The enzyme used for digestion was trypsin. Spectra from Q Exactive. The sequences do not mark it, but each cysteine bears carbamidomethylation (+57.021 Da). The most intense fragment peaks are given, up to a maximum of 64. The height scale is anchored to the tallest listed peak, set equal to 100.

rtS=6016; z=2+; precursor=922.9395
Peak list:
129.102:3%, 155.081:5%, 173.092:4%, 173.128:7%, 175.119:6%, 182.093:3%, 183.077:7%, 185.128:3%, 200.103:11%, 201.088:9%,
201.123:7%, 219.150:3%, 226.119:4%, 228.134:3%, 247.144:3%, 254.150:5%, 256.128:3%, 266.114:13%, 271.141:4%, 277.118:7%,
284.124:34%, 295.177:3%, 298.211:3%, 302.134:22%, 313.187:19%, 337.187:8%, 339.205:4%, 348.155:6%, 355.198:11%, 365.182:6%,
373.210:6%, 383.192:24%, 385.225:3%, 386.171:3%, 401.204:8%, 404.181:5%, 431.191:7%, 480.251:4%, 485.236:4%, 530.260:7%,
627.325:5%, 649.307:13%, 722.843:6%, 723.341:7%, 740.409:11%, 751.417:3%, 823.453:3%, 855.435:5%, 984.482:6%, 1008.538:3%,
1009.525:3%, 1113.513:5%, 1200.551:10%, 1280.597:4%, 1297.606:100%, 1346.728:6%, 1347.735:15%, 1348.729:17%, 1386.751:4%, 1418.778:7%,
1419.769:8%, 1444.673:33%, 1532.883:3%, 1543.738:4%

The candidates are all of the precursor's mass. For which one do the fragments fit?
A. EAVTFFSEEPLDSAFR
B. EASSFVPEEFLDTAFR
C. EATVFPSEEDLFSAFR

The answer is C. Matched b and y ion counts: 8 for A, 2 for B and 16 for C.

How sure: confident, 99%
Annotated peaks:
a2+: 173.09
internal TV-CO: 173.13
y1+: 175.12
b2-H2O+: 183.08
b2+: 201.09
internal TV: 201.12
internal VF-CO: 219.15
internal VF: 247.14
b3-H2O+: 284.12
b3+: 302.13
a4+: 373.21
b4-H2O+: 383.19
b4+: 401.20
y4+: 480.25
b5-H2O+: 530.26
y5+: 627.33
y11++: 649.31
y12++: 722.84
y12++ M+1: 723.34
y6+: 740.41
y7+: 855.44
y8+: 984.48
y9+: 1113.51
y10+: 1200.55
y11+: 1297.61
y12+: 1444.67
y13+: 1543.74